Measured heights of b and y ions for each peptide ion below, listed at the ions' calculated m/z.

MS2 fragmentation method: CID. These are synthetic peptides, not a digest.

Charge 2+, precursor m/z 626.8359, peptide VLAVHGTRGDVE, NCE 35
213.160:14[b2] 247.129:2[y2] 284.197:23[b3]
339.700:1[b7++] 362.156:3[y3] 367.177:1[y7++]
383.265:5[b4] 417.751:2[b8++] 419.177:1[y4]
435.707:56[y8++] 446.262:1[b9++] 485.241:23[y9++]
503.775:74[b10++] 520.324:64[b5] 520.760:64[y10++]
553.309:74[b11++] 575.278:4[y5] 577.302:17[y11++]
577.346:17[b6] 676.326:9[y6] 678.393:2[b7]
733.348:94[y7] 834.494:6[b8] 870.406:100[y8]
891.516:1[b9] 969.475:15[y9] 1006.543:7[b10]
1040.512:16[y10] 1105.611:4[b11] 1153.596:1[y11]

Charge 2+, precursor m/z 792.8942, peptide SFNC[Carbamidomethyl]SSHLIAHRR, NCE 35
235.108:5[b2] 331.220:5[y2] 349.151:6[b3]
383.246:15[y6++] 467.198:9[b8++] 468.279:11[y3]
495.291:22[y8++] 509.181:6[b4] 538.807:8[y9++]
539.316:15[y4] 559.258:42[b10++] 596.213:11[b5]
618.823:22[y10++] 652.400:29[y5] 675.844:22[y11++]
683.245:2[b6] 705.838:37[b12++] 749.378:32[y12++]
765.484:74[y6] 820.304:19[b7] 902.543:6[y7]
933.388:81[b8] 989.575:12[y8] 1046.472:61[b9]
1076.607:7[y9] 1117.510:28[b10] 1236.638:6[y10]
1254.568:25[b11] 1350.681:6[y11] 1410.670:100[b12]

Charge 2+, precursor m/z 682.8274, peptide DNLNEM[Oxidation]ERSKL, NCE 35
230.077:15[b2] 260.197:2[y2] 343.161:6[b3]
347.229:3[y3] 390.208:1[y6++] 454.729:2[y7++]
457.204:3[b4] 503.330:19[y4] 511.750:13[y8++]
553.233:3[b9++] 568.292:27[y9++] 586.247:11[b5]
617.280:26[b10++] 625.314:100[y10++] 632.373:10[y5]
733.282:3[b6] 779.408:14[y6] 862.325:3[b7]
908.451:12[y7] 1018.426:10[b8] 1022.494:20[y8]
1105.458:12[b9] 1135.578:3[y9] 1233.553:1[b10]
1249.620:1[y10]

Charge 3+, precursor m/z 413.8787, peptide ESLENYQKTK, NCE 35
147.113:1[y1] 188.631:3[y3++] 217.082:1[b2]
248.160:1[y2] 252.661:1[y4++] 330.166:1[b3]
334.192:20[y5++] 376.255:1[y3] 391.214:100[y6++]
455.735:46[y7++] 496.738:1[b8++] 504.314:1[y4]
512.277:13[y8++] 573.251:1[b5] 667.377:1[y5]
736.315:1[b6]